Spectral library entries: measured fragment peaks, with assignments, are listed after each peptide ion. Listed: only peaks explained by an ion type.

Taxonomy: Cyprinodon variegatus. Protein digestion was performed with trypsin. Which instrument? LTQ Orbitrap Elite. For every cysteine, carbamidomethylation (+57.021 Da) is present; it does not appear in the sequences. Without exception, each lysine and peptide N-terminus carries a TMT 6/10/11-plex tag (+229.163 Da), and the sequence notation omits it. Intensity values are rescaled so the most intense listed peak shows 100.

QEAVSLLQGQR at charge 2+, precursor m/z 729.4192
(101.071,6) Imm-Q;
(112.087,5) Imm-R-NH3;
(158.092,6) y1-NH3;
(175.119,26) y1;
(230.170,100) cleaved tag;
(330.234,19) a1;
(343.172,8) y3-NH3;
(358.229,21) b1;
(360.200,9) y3;
(459.276,8) a2;
(487.271,17) b2;
(558.309,28) b3;
(657.376,27) b4;
(726.396,7) b5-H2O;
(744.409,43) b5;
(801.456,10) y7;
(839.475,12) b6-H2O;
(857.490,13) b6;
(900.519,6) y8;
(970.573,6) b7;
(971.564,19) y9;
(1100.602,17) y10;
(1457.828,56) parent
Confidence in the match: firm

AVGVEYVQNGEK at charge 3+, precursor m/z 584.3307
(101.070,6) Imm-Q;
(102.055,8) Imm-E;
(136.076,46) Imm-Y;
(230.170,26) cleaved tag;
(273.213,5) a1;
(301.207,9) b1;
(372.280,2) a2;
(376.276,21) y1;
(393.719,3) y5-H2O 2+;
(400.275,10) b2;
(457.296,31) b3;
(505.321,6) y2;
(528.371,15) a4;
(556.366,38) b4;
(562.340,19) y3;
(657.414,16) a5;
(659.355,7) y4-NH3;
(676.383,20) y4;
(685.408,100) b5;
(787.415,15) y5-NH3;
(804.439,6) y5;
(820.477,15) a6;
(848.472,31) b6;
(947.535,3) b7
Confidence in the match: firm

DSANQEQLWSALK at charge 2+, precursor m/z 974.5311
(159.092,17) Imm-W;
(230.170,100) cleaved tag;
(345.199,42) b1;
(376.275,53) y1;
(475.271,26) a3;
(489.359,25) y2;
(503.267,30) b3;
(560.394,14) y3;
(833.509,22) y5;
(874.411,50) b6;
(1002.463,37) b7;
(1115.544,26) b8
Confidence in the match: firm

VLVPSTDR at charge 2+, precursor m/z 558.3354
(112.087,6) Imm-R-NH3;
(175.119,83) y1;
(230.170,100) cleaved tag;
(268.129,7) PST-H2O internal;
(273.119,12) y2-NH3;
(286.140,5) PST internal;
(290.146,6) y2;
(301.244,32) a1;
(329.239,54) b1;
(374.167,6) y3-NH3;
(401.167,11) PSTD internal;
(414.327,8) a2;
(442.323,66) b2;
(461.199,5) y4-NH3;
(513.396,10) a3;
(541.391,59) b3;
(575.278,46) y5;
(657.316,4) y6-NH3;
(674.348,15) y6;
(707.462,4) b5-H2O;
(725.473,6) b5;
(787.430,33) y7;
(1115.662,60) parent
Confidence in the match: firm

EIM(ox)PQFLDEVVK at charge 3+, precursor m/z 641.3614
(120.081,25) Imm-F;
(230.171,28) cleaved tag;
(359.213,17) b1;
(376.276,42) y1;
(444.299,15) a2;
(472.297,65) b2;
(475.345,51) y2;
(555.331,32) b3-CH4SO;
(619.331,100) b3;
(703.453,9) y4;
(780.445,11) b5-CH4SO;
(818.480,25) y5;
(844.434,20) b5
Confidence in the match: firm